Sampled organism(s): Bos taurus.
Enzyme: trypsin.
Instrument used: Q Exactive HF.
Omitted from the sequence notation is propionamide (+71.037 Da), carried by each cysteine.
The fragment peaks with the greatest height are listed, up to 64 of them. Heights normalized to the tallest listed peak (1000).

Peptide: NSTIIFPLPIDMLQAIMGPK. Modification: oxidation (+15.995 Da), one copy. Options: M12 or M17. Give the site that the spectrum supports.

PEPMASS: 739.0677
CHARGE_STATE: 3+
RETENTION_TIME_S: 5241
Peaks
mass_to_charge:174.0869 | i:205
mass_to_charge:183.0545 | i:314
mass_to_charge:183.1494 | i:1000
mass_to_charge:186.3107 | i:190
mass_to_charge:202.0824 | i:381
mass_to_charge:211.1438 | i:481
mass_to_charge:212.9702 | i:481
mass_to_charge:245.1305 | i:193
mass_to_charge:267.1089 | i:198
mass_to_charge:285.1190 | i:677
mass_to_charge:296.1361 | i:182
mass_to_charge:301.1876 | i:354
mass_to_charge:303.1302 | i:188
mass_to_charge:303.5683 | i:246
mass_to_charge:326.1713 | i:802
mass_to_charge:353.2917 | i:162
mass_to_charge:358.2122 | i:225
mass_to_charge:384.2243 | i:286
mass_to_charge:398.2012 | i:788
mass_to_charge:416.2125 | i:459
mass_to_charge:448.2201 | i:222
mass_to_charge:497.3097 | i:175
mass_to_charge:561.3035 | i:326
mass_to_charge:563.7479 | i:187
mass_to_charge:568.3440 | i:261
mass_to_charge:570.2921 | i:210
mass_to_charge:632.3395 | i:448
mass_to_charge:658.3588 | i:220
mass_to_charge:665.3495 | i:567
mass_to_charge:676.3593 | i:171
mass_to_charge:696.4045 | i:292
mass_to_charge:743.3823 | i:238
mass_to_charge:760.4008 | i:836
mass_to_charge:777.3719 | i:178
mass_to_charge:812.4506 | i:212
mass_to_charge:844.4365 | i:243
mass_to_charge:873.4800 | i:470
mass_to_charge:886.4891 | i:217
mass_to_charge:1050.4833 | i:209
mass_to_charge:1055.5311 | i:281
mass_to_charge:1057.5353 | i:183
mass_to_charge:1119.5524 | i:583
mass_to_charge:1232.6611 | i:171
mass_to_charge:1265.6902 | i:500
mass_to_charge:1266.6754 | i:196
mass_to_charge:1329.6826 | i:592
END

Supporting ion data: y6 at 632.3395, y7 at 760.4008 and y8 at 873.4800. Fit: M17, not M12. The location is M17: NSTIIFPLPIDMLQAIM[+15.9949]GPK.

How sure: 99%
Fragment ions:
* 174.0869 = a2
* 183.1494 = int(PL-CO)
* 202.0824 = b2
* 211.1438 = int(PL)
* 245.1305 = int(ML)
* 285.1190 = b3-H2O
* 301.1876 = y3
* 303.1302 = b3
* 326.1713 = int(PID)
* 358.2122 = int(IFP)
* 384.2243 = y4-CH4SO
* 398.2012 = b4-H2O
* 416.2125 = b4
* 448.2201 = y4
* 497.3097 = y5-CH4SO
* 561.3035 = y5
* 568.3440 = y6-CH4SO
* 570.2921 = int(PIDML)
* 632.3395 = y6
* 658.3588 = b6-H2O
* 665.3495 = y12²⁺
* 676.3593 = b6
* 696.4045 = y7-CH4SO
* 743.3823 = y7-NH3
* 760.4008 = y7
* 873.4800 = y8
* 886.4891 = b8
* 1119.5524 = y10
* 1232.6611 = y11
* 1265.6902 = y12-CH4SO
* 1329.6826 = y12